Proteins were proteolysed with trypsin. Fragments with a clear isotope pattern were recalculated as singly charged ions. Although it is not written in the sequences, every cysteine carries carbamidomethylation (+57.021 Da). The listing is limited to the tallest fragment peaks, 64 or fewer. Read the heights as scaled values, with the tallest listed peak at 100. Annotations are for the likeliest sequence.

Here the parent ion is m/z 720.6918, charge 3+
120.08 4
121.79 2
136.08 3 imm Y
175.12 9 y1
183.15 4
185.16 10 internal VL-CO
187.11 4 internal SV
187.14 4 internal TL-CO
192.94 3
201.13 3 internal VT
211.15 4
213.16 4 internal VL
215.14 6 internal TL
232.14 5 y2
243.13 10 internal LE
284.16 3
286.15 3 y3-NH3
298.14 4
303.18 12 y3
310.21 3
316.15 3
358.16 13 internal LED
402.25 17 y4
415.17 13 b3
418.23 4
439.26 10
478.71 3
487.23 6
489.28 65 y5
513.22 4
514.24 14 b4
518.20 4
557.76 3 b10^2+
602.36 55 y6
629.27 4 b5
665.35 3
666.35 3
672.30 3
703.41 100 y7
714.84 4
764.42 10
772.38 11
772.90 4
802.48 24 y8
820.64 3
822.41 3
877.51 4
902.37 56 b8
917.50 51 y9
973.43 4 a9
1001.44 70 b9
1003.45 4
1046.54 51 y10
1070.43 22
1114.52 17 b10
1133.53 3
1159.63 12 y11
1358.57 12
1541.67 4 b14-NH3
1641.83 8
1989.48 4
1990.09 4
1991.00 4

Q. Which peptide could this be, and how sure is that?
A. {"YNHVN(+0.98)SGEVLEDVTLSVAGR": "98%"}

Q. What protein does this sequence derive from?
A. Lysine--tRNA ligase (LOC113493447, A0A7E5VG71, Trichoplusia ni), residues 113 to 132.

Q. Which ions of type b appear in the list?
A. b3, b4, b5, b8, b9 and b10.